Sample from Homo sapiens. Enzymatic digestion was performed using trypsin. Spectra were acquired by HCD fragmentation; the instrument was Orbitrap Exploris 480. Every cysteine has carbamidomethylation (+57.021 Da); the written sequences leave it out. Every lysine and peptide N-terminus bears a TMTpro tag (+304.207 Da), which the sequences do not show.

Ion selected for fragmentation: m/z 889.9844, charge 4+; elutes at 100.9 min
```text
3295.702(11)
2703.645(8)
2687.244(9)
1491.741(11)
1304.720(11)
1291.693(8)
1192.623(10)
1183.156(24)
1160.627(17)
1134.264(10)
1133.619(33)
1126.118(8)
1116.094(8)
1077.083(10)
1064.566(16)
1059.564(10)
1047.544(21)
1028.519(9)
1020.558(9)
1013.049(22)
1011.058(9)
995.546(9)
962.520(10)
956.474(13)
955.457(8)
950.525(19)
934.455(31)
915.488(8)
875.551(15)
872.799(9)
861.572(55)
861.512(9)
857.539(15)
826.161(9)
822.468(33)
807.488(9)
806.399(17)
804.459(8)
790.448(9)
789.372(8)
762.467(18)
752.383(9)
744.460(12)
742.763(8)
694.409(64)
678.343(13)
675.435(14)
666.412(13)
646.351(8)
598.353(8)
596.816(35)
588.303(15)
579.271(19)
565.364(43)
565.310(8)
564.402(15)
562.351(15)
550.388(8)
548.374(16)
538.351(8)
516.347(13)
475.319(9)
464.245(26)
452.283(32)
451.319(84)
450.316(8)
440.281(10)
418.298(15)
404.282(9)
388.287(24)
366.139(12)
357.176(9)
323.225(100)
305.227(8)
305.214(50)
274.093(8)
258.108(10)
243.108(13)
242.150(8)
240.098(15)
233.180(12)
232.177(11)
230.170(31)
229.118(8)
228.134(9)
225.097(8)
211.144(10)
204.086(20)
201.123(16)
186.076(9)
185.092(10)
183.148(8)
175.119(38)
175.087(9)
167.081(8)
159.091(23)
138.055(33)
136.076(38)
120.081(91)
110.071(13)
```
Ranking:
1. FLEQQNQVLQTKW(ox)ELLQQVDTSTR (0.75)
2. none of these (0.25)
Neutral mass: 3555.908 Da
Explained peaks: y1 at 175.119; y4 at 464.245; y5 at 579.271; y6 at 678.343; y7 at 806.399; y8 at 934.455; y9 at 1047.544; y10 at 1160.627; y12 at 1491.741; y13(2+) at 962.520; y14(2+) at 1013.049; y15(2+) at 1077.083; y16(2+) at 1133.619; y17(2+) at 1183.156; b1 at 452.283; b2 at 565.364; b3 at 694.409; b4 at 822.468; b5 at 950.525; b6 at 1064.566; b7 at 1192.623; b8 at 1291.693; y7-NH3 at 789.372; b4-H2O at 804.459; b13-NH3(2+) at 1126.118; a3 at 666.412; immonium F at 120.081; immonium W at 159.091; cleaved tag at 305.214